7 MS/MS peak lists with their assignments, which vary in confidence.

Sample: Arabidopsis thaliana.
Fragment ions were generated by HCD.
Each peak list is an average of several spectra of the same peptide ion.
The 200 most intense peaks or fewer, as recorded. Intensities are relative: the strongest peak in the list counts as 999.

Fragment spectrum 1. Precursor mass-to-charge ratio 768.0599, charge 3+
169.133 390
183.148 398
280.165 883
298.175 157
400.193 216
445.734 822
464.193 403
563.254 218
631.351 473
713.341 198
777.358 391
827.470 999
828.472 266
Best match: [+144.1021]-GM[+15.9949]DVVDMGNPLSVPVGGATLGR
Confidence: low
Assigned peaks:
mz,ion
280.165,int. PLS-H2O
298.175,int. PLS
400.193,b3-CH4SO
464.193,b3
563.254,b4
631.351,y7
777.358,b6
827.470,y9
828.472,y9+i

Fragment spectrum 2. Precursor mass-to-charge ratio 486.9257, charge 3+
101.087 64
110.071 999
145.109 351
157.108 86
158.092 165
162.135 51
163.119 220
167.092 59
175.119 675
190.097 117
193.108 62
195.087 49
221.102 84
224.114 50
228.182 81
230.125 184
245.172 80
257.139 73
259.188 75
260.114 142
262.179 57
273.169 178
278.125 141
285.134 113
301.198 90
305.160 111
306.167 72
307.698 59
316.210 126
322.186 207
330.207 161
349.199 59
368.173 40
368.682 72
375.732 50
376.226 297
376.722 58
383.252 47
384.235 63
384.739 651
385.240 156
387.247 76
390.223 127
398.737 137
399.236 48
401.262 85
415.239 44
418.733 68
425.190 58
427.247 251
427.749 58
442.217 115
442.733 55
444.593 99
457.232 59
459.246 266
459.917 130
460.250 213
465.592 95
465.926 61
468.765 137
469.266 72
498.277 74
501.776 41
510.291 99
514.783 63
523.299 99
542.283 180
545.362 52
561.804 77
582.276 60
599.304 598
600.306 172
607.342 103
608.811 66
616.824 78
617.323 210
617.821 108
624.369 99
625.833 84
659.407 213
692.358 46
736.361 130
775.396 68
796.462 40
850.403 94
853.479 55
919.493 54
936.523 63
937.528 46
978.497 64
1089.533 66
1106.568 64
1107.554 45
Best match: [+144.1021]-QK[+144.1021]NHGM[+15.9949]HFR
Confidence: high
PTMs: an iTRAQ 4-plex tag on the N-terminus, an iTRAQ 4-plex tag on K2 and oxidation on M6
Bonds covered: 8 of 8
Protein match: Ribulose bisphosphate carboxylase large chain (rbcL, O03042)
Assigned peaks:
mz,ion
110.071,imm(H)
145.109,cleaved tag
157.108,y1-H2O
158.092,y1-NH3
175.119,y1
230.125,y3(2+)
245.172,a1
273.169,b1
305.160,y2-NH3
322.186,y2
330.207,b3(2+)
390.223,b4-NH3(2+)
398.737,b4(2+)
399.236,b4(2+)+i
418.733,b5-NH3(2+)
427.247,b5(2+)
427.749,b5(2+)+i
442.217,y3-NH3
459.246,y3
465.592,precursor-CH4SO(3+)
465.926,precursor-CH4SO(3+)+i
542.283,y4-CH4SO
545.362,b2
599.304,y5-CH4SO
600.306,y5-CH4SO+i
659.407,b3
736.361,y6-CH4SO
796.462,b4
850.403,y7-CH4SO
853.479,b5
936.523,b6-CH4SO
937.528,b6-CH4SO+i

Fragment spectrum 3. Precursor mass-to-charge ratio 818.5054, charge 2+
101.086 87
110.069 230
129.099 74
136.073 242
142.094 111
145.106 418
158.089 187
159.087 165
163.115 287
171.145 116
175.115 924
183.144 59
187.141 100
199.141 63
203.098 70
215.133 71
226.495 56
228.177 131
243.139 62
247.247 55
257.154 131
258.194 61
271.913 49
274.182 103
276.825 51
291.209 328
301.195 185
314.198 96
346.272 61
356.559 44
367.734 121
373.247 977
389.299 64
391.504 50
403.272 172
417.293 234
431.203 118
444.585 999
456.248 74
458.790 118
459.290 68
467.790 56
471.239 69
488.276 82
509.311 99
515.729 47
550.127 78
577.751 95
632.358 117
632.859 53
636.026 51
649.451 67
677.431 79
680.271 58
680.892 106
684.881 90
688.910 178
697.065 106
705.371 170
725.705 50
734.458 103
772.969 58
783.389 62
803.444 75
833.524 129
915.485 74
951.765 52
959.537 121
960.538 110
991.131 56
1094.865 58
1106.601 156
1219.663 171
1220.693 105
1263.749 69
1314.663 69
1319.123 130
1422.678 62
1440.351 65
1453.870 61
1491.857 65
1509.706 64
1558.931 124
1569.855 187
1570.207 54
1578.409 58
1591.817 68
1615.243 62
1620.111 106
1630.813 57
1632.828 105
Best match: [+144.1021]-K[+144.1021]LFGVTTLDVVR
Confidence: high
PTMs: an iTRAQ 4-plex tag on the N-terminus and an iTRAQ 4-plex tag on K1
Bonds covered: 10 of 11
Assigned peaks:
mz,ion
145.106,cleaved tag
158.089,y1-NH3
175.115,y1
257.154,y2-NH3
274.182,y2
373.247,y3
389.299,a1
417.293,b1
431.203,int. TTLD
458.790,b6-H2O(2+)
459.290,b6-H2O(2+)+i
467.790,b6(2+)
471.239,y4-NH3
488.276,y4
509.311,b7-H2O(2+)
632.358,b9(2+)
632.859,b9(2+)+i
649.451,a3
677.431,b3
734.458,b4
803.444,y7
833.524,b5
959.537,y9
960.538,y9+i
1106.601,y10
1219.663,y11
1263.749,b9

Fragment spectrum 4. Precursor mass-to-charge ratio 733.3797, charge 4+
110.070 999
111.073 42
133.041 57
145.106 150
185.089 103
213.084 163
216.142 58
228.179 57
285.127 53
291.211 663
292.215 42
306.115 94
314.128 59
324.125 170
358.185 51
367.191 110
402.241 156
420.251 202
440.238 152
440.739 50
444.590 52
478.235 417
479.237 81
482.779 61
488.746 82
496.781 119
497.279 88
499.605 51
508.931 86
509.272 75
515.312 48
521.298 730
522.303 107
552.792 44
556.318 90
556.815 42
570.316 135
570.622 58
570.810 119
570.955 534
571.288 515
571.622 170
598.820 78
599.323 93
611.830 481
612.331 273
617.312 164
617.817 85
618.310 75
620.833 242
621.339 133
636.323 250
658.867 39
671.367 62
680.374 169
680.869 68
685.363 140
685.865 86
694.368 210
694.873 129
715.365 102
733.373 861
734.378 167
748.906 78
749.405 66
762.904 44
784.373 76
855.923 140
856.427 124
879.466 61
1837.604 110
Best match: [+144.1021]-AFDEK[+144.1021]LFTFHADIC[+57.0215]TLPDTEK[+144.1021]
Confidence: high
PTMs: an iTRAQ 4-plex tag on the N-terminus, an iTRAQ 4-plex tag on K5, carbamidomethylation on C14 and an iTRAQ 4-plex tag on K21
Bonds covered: 14 of 20
Assigned peaks:
mz,ion
110.070,imm(H)
111.073,imm(H)+i
133.041,imm(C(cam))
145.106,cleaved tag
185.089,int. PD-CO
213.084,int. PD
216.142,b1
285.127,int. FH
291.211,y1
292.215,y1+i
314.128,int. PDT
324.125,int. HAD
358.185,y5-H2O(2+)
367.191,y5(2+)
402.241,y2-H2O
420.251,y2
440.238,b5(2+)
440.739,b5(2+)+i
478.235,b3
479.237,b3+i
496.781,b6(2+)
497.279,b6(2+)+i
508.931,b10(3+)
509.272,int. LFTF
521.298,y3
522.303,y3+i
570.316,b7(2+)
570.810,b7(2+)+i
570.955,b12(3+)
571.288,b12(3+)+i
571.622,b12(3+)+2i
611.830,b8-H2O(2+)
612.331,b8-H2O(2+)+i
618.310,y4-H2O
620.833,b8(2+)
621.339,b8(2+)+i
636.323,y4
685.363,b9-H2O(2+)
685.865,b9-H2O(2+)+i
694.368,b9(2+)
694.873,b9(2+)+i
715.365,y5-H2O
733.373,precursor(4+)
762.904,b10(2+)
855.923,b12(2+)
856.427,b12(2+)+i
879.466,b5

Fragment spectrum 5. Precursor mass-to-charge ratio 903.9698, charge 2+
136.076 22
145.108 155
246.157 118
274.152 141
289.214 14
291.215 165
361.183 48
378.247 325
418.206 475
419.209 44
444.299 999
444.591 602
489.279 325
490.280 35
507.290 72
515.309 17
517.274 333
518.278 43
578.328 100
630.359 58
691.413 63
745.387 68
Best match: [+144.1021]-ESGVIN[+0.9840]EQNLAESK[+144.1021]
Confidence: medium
Not ruled out: [+144.1021]-ESGVINEQN[+0.9840]LAESK[+144.1021] (very low); [+144.1021]-ESGVINEQ[+0.9840]NLAESK[+144.1021] (very low)
Same sequence; the site is what is uncertain.
Protein match: ATP synthase subunit beta, chloroplastic (atpB, P19366)
Assigned peaks, assuming the first:
mz,ion
145.108,cleaved tag
246.157,a1
274.152,b1
291.215,y1
361.183,b2
378.247,y2
418.206,b3
419.209,b3+i
489.279,y3-H2O
490.280,y3-H2O+i
507.290,y3
517.274,b4
518.278,b4+i
578.328,y4
630.359,b5
691.413,y5
745.387,b6

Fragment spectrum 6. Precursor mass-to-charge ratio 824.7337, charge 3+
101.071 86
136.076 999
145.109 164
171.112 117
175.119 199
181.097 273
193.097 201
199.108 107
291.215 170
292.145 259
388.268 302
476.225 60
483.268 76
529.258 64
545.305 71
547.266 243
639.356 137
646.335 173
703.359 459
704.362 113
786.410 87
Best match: [+144.1021]-M[+15.9949]PSAVGYQPTLSTEM[+15.9949]GTLQER
Confidence: fairly high
PTMs: an iTRAQ 4-plex tag on the N-terminus, oxidation on M1 and oxidation on M15
Bonds covered: 7 of 20
Protein match: ATP synthase subunit beta, chloroplastic (atpB, P19366)
Assigned peaks:
mz,ion
101.071,imm(Q)
136.076,imm(Y)
145.109,cleaved tag
171.112,int. AV
175.119,y1
181.097,int. PT-H2O
199.108,int. PT
292.145,b1
476.225,b3
483.268,b4-CH4SO
529.258,b4-H2O
545.305,y4
547.266,b4
639.356,b6-CH4SO
646.335,b5
703.359,b6
704.362,b6+i
786.410,y7-CH4SO

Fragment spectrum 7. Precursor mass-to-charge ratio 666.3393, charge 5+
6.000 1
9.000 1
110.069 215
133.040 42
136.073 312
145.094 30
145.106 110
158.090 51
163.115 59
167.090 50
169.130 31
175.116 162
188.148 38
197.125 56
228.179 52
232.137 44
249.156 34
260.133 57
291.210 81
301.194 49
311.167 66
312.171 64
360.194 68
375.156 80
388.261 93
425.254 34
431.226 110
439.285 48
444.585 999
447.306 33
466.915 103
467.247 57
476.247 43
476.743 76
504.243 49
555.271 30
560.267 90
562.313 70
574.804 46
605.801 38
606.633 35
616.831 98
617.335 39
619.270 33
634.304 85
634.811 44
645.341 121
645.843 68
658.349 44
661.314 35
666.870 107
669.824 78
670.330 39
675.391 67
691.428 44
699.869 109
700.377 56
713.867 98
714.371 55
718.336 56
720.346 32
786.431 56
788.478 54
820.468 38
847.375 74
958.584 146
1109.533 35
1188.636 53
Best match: [+144.1021]-SQAETGEIK[+144.1021]GHYLN[+0.9840]ATAGTC[+57.0215]EEMIK[+144.1021]R
Confidence: high
PTMs: an iTRAQ 4-plex tag on the N-terminus, an iTRAQ 4-plex tag on K9, deamidation on N14, carbamidomethylation on C20 and an iTRAQ 4-plex tag on K25
Bonds covered: 20 of 25
Protein match: Ribulose bisphosphate carboxylase large chain (rbcL, O03042)
Assigned peaks:
mz,ion
110.069,imm(H)
133.040,imm(C(cam))
136.073,imm(Y)
145.106,cleaved tag
158.090,y1-NH3
175.116,y1
232.137,b1
360.194,b2
431.226,b3
447.306,y2
476.247,b11(3+)
504.243,y12(3+)
555.271,y7(2+)
560.267,b4
605.801,y8(2+)
606.633,b14(3+)
616.831,b9(2+)
617.335,b9(2+)+i
634.304,y9(2+)
634.811,y9(2+)+i
645.341,b10(2+)
645.843,b10(2+)+i
661.314,b5
669.824,y10(2+)
670.330,y10(2+)+i
691.428,y4
713.867,b11(2+)
714.371,b11(2+)+i
718.336,b6
720.346,y11(2+)
820.468,y5
847.375,b7
1109.533,y7